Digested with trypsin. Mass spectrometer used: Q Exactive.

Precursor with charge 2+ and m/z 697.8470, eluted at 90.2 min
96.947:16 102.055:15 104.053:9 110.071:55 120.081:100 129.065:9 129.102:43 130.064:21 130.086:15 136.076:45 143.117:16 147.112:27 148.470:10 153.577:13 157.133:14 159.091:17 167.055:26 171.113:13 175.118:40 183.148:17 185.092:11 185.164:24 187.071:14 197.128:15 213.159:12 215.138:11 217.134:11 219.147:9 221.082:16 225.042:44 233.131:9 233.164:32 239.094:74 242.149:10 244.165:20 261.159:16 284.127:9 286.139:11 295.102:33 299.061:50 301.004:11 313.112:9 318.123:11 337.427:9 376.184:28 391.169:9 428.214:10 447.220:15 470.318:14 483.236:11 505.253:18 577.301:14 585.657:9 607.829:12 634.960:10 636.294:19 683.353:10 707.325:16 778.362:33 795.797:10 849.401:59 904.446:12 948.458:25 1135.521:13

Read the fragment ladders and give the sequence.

The precursor appears at m/z 697.8470 with charge 2+; its neutral mass is 1393.679 Da.

Beginning at water plus a proton (19.018), read the y ions from the C-terminus:
y1 175.118: +156.100 = R
y 505.253: +330.135 = a stretch that the mass alone does not identify
y 636.294: +131.041 = M
y 707.325: +71.031 = A
y 778.362: +71.037 = A
y 849.401: +71.039 = A
y 948.458: +99.057 = V
Last y -> MH+ (whole peptide): 446.23 = a stretch that the mass alone does not identify

Series: b; read from: N-terminus; start: a proton (1.007):
b2 261.159: +260.152 = a gap consistent with F + L/I
b3 376.184: +115.025 = D
b4 447.220: +71.036 = A

From these steps alone: [gap 260.152]DAVAAAM[gap 330.135]R.

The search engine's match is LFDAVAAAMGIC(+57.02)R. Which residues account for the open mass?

LF weighs 260.152, for the gap of 260.152.
GIC(+57.02) weighs 330.136, for the gap of 330.135.
Whole peptide: calculated 1393.685 Da, measured 1393.679.

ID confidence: 0.99
Ion assignments:
104.05  Imm-M
120.08  Imm-F
175.12  y1
233.16  a2
242.15  int. AVA
261.16  b2
286.14  int. DAV
318.12  y2-NH3
376.18  b3
447.22  b4
505.25  y4
636.29  y5
707.33  y6
778.36  y7
849.40  y8
948.46  y9